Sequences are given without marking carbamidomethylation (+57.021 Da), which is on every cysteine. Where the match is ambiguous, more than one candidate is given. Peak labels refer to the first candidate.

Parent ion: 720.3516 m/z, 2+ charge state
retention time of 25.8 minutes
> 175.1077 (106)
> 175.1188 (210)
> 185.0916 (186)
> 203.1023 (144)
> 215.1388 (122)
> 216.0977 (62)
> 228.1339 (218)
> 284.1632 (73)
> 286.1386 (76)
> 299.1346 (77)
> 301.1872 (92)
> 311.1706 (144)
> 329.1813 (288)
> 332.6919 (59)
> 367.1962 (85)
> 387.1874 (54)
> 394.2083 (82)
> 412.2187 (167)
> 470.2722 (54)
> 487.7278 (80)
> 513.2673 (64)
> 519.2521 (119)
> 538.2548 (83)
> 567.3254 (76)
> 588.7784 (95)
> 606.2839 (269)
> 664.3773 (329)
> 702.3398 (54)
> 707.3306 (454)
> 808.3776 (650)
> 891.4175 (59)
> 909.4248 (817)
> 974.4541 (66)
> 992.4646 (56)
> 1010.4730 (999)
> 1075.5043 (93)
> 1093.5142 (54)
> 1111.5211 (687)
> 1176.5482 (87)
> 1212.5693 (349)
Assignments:
175.1188	y1 +R
519.2521	y4 +SQE
606.2839	y5 +S
707.3306	y6 +T
808.3776	y7 +T
909.4248	y8 +T
1010.4730	y9 +T
1111.5211	y10 +T
1212.5693	y11 +T
228.1339	b3 +GGI
329.1813	b4 +T
891.4175	y8-H2O
992.4646	y9-H2O
1093.5142	y10-H2O
311.1706	b4-H2O
412.2187	b5-H2O
513.2673	b6-H2O
301.1872	a4
175.1077	int. TT-CO
185.0916	int. TT-H2O
203.1023	int. TT
215.1388	int. IT
216.0977	int. SQ
Best hit: GGITTTTTTSSQER
Probability correct: 99%
Close rivals: none
Modified residues: none
Chemical formula: C56H98N18O26
Calculated monoisotopic mass: 1438.6900 Da
Bond coverage: 9 of 13
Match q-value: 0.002
Protein: 60 kDa neurofilament protein (Q01240)
Position in protein: 484-497
Precursor neutral mass: 1438.689 Da
Order not shown by the fragments: G1-I3, S11-E13

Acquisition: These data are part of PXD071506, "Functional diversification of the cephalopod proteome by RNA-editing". Organisms in this study: Homo sapiens and Doryteuthis pealeii. Proteins were cut into peptides with trypsin. Which instrument and fragmentation? Orbitrap Exploris 480 and HCD.